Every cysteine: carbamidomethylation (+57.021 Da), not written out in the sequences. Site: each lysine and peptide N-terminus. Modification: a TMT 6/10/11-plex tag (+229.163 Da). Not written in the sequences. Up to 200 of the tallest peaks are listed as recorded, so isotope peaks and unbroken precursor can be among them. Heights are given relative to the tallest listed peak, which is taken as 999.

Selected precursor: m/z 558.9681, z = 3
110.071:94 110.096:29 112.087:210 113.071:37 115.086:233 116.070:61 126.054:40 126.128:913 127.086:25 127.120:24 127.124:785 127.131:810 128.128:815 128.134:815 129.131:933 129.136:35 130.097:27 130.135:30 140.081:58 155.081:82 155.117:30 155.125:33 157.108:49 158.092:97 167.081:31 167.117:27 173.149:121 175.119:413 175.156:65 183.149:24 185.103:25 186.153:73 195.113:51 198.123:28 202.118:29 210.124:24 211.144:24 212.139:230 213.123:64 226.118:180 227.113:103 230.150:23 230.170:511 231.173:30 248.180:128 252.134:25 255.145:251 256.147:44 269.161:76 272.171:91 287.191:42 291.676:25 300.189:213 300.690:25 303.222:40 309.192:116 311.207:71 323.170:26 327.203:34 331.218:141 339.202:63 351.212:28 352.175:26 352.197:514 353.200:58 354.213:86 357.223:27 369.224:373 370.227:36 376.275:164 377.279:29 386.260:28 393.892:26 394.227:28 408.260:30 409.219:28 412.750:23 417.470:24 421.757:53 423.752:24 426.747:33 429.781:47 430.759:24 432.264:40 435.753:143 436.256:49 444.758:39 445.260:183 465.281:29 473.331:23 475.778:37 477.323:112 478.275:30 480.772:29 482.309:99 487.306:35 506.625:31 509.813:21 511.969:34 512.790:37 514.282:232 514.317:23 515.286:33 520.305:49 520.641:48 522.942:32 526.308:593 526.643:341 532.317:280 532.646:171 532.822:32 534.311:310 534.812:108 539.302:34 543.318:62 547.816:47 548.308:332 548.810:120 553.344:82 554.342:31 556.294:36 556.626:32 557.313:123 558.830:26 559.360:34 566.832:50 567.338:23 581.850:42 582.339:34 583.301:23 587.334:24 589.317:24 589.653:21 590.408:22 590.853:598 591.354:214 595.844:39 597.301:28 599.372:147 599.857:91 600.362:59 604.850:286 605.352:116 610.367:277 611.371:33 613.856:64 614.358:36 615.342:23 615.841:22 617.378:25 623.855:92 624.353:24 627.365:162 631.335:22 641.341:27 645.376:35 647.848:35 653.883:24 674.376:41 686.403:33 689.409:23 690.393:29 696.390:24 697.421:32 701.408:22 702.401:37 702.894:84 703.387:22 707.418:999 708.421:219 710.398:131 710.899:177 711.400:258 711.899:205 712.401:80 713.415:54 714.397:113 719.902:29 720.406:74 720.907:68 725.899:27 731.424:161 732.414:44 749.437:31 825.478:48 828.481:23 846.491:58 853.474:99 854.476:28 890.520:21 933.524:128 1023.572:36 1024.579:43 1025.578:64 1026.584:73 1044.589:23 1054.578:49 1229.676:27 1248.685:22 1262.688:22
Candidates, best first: {"TNS[Phospho]LSRPGALPPR": "almost certain, 98%"}
Mods: phosphorylation on S3 | Formula: C66[13C]4H121N21[15N]O23P | Mass error: +0.5 ppm | Share of listed intensity explained: 63% | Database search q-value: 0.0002 | Protein's organism: Homo sapiens | Measured neutral mass: 1673.882 Da
Peak labels: 707.418 (y7+) | 129.131 (reporter) | 126.128 (reporter) | 128.128 (reporter) | 128.134 (reporter) | 127.131 (reporter) | 127.124 (reporter) | 526.308 (precursor-H3PO4+++) | 352.197 (y3-NH3+) | 230.170 (whole tag) | 175.119 (y1+) | 369.224 (y3+) | 526.643 (precursor-H3PO4+++ isotope) | 548.308 (b9-H3PO4++) | 604.850 (b10-H3PO4++) | 532.317 (y10++) | 610.367 (y6+) | 255.145 (y2-NH3+) | 514.282 (b3-H3PO4+) | 708.421 (y7+ isotope) | 112.087 (imm R-NH3) | 445.260 (b2+) | 226.118 (int(PGA)) | 627.365 (b4-H3PO4+) | 435.753 (b6-H3PO4++) | 331.218 (b1+) | 933.524 (y9-NH3+) | 548.810 (b9-H3PO4++ isotope) | 605.352 (b10-H3PO4++ isotope) | 714.397 (b5-H3PO4+) | 482.309 (y4+) | 158.092 (y1-NH3+) | 623.855 (y12-H3PO4++) | 272.171 (y2+) | 354.213 (y7++) | 155.081 (int(PG)) | 553.344 (y5+) | 339.202 (int(PGAL)) | 353.200 (y3-NH3+ isotope) | 846.491 (y8-NH3+) | 195.113 (int(PP)) | 566.832 (y11-H3PO4++) | 436.256 (int(PGALP)) | 157.108 (y1-H2O+) | 256.147 (y2-NH3+ isotope) | 1024.579 (b8-H3PO4+) | 303.222 (a1+) | 432.264 (y8++) | 475.778 (y9++) | 512.790 (b8-H3PO4++) | 370.227 (y3+ isotope) | 129.136 (reporter) | 515.286 (b3-H3PO4+ isotope) | 611.371 (y6+ isotope) | 532.822 (y10++ isotope) | 554.342 (y5+ isotope) | 130.135 (reporter) | 231.173 (whole tag isotope) | 465.281 (y4-NH3+) | 690.393 (y7-NH3+) | 597.301 (b9++) | 351.212 (y3-H2O+) | 167.117 (int(PP-CO)) | 357.223 (int(LSR)) | 127.086 (int(PG-CO)) | 183.149 (int(LP-CO)) | 423.752 (y8-NH3++) | 624.353 (y12-H3PO4++ isotope) | 127.120 (reporter) | 211.144 (int(LP)) | 567.338 (y11-H3PO4++ isotope)

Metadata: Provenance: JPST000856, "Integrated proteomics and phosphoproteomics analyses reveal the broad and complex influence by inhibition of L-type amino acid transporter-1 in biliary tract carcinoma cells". Species: Homo sapiens. Experimental condition: strain: HuCCT1; material: biliary tract cancer cells; extract: IMAC phosphopeptide enrichment. The digest was prepared with trypsin. The instrument in this experiment was Q Exactive.